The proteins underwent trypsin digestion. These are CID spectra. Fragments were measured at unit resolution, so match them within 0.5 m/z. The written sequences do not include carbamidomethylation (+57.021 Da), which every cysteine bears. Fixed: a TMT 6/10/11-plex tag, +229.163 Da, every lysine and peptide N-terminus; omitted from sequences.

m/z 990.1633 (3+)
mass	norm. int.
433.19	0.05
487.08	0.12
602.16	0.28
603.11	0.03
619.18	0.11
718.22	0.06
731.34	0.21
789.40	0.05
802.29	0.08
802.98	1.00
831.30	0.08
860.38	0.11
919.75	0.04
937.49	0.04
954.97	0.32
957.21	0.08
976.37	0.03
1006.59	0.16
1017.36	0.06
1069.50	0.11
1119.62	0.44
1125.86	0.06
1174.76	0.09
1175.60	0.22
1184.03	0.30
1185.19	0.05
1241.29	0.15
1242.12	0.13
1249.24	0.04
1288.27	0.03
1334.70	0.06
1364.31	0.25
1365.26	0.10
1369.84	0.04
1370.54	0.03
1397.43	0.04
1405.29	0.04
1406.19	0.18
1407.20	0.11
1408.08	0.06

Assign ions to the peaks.
433.19: y2
619.18: y3
718.22: y4
831.30: y5
1017.36: y7
802.98: y13++
860.38: y14++
1006.59: y16++
1119.62: y18++
1184.03: y19++
1241.29: y20++
487.08: b3
731.34: b5
957.21: b7
1249.24: b9
1364.31: b10
789.40: b12++
919.75: b15++
976.37: b16++
1069.50: b18++
1125.86: b19++
1175.60: b20++
602.16: b4 or y3-NH3
1365.26: b10 isotope

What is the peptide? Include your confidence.
AADDEPEYEDGRGFGIGELVWGK (very high)

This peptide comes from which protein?
DNA (cytosine-5)-methyltransferase 3A (Dnmt3a, O88508), residues 273 to 295.